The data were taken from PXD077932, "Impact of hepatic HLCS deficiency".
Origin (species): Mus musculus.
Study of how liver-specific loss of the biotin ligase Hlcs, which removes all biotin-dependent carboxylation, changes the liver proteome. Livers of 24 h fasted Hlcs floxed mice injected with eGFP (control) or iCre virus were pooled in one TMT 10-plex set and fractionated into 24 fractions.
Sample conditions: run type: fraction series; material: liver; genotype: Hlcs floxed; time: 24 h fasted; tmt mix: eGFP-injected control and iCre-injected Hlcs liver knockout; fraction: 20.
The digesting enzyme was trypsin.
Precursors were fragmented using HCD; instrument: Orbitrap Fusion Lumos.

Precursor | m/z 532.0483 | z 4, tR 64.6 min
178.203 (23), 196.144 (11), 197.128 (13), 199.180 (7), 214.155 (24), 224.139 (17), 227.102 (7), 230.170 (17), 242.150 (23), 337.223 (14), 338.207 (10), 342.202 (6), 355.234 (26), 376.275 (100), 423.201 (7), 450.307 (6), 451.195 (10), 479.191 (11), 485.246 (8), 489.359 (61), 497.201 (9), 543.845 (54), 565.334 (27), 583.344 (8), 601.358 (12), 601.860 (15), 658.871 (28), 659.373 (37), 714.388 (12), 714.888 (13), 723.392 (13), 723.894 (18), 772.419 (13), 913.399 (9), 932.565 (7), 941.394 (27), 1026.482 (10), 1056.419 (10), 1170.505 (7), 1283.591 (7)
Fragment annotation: 376.275 is y(1) +K(tmt); 489.359 is y(2) +L; 543.845 is y(7)^2+; 601.358 is y(8)^2+ +D; 658.871 is y(9)^2+ +D; 723.392 is y(10)^2+ +E; 242.150 is b(2) +QL; 355.234 is b(3) +L; 583.344 is b(5) +ID; 714.388 is y(10)-H2O^2+; 224.139 is b(2)-H2O; 337.223 is b(3)-H2O; 338.207 is b(3)-NH3; 450.307 is b(4)-H2O; 565.334 is b(5)-H2O; 214.155 is a(2); 227.102 is int(PE); 342.202 is int(LID); 485.246 is int(VRDN); 230.170 is cleaved tag; 601.860 is y(8)^2+ isotope; 659.373 is y(9)^2+ isotope; 714.888 is y(10)-H2O^2+ isotope; 723.894 is y(10)^2+ isotope
Candidate: QLLIDPEDDVRDNILK(tmt), probability 99%
Formula: C90[13C]4H158N23[15N]O31
Theoretical neutral mass: 2124.1629 Da
Matched intensity: 75%
Observed mass: 2124.164 Da